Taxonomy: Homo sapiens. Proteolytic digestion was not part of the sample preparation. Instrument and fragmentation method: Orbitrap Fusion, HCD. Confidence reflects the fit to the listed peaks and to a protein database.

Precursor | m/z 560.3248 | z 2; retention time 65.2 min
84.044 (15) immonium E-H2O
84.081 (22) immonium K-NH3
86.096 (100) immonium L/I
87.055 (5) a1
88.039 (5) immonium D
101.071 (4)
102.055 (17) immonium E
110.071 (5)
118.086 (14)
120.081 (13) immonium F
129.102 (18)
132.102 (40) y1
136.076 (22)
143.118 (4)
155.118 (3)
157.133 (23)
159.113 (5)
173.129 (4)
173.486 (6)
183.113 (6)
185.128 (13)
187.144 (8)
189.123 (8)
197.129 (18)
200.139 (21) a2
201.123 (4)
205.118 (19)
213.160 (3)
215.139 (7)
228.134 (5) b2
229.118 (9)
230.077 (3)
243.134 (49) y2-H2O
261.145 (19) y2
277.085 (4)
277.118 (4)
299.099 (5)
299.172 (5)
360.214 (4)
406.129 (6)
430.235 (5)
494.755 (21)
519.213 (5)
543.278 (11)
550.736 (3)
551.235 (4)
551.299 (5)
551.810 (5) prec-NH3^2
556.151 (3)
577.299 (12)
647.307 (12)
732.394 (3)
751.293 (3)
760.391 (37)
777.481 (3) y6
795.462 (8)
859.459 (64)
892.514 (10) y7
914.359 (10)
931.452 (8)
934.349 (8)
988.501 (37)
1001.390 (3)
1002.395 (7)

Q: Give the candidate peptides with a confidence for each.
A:
1) NLDKKLFEL (probable)

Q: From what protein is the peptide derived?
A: Nesprin-2 (SYNE2, Q8WXH0), residues 4528 to 4536.

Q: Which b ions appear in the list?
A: b2.